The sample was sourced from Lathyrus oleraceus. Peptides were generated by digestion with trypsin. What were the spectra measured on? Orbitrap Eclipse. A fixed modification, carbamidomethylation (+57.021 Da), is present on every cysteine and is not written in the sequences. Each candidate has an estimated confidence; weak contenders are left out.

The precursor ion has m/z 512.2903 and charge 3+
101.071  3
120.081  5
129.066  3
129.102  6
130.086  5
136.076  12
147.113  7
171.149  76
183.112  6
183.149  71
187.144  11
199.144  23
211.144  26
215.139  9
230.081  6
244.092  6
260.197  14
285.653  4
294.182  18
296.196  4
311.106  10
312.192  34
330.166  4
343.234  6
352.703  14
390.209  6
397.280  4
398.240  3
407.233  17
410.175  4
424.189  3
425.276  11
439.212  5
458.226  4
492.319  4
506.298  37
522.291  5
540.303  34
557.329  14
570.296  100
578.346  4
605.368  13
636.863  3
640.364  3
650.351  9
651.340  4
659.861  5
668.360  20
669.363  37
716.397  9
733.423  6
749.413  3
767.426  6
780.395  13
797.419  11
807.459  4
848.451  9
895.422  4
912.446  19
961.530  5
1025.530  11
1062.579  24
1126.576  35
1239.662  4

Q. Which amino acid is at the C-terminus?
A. Residue: lysine (K).

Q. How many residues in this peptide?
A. 13 residues in total.

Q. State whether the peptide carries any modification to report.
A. Yes. The peptide carries the following: oxidation on M11.

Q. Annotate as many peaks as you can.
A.
147.113: y1
260.197: y2
407.233: y3
570.296: y4
285.653: y4 2+
669.363: y5
797.419: y6
912.446: y7
1025.530: y8
1126.576: y9
1239.662: y10
199.144: b2
296.196: b3
129.102: y1-H2O
130.086: y1-NH3
343.234: y3-CH4SO
390.209: y3-NH3
506.298: y4-CH4SO
605.368: y5-CH4SO
733.423: y6-CH4SO
780.395: y6-NH3
848.451: y7-CH4SO
895.422: y7-NH3
961.530: y8-CH4SO
1062.579: y9-CH4SO
659.861: y11-H2O 2+
492.319: b5-H2O
171.149: a2
183.149: internal PI-CO
187.144: internal IT-CO
211.144: internal PI
215.139: internal IT
244.092: internal DQ
294.182: internal PIT-H2O
311.106: internal YM[Oxidation]
312.192: internal PIT
330.166: internal TLD
410.175: internal VYM[Oxidation]
424.189: internal YM[Oxidation]L
425.276: internal PITL
458.226: internal TLDQ
540.303: internal PITLD
668.360: internal PITLDQ
101.071: immonium Q
136.076: immonium Y

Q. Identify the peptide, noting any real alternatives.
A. {"VVPITLDQVYM[Oxidation]LK": "99%"}

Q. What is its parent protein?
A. Protein TIC 22, chloroplastic (TIC22, Q9ZST9, Pisum sativum), residues 119 to 131.

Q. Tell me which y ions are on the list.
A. y1, y2, y3, y4, y5, y6, y7, y8, y9 and y10.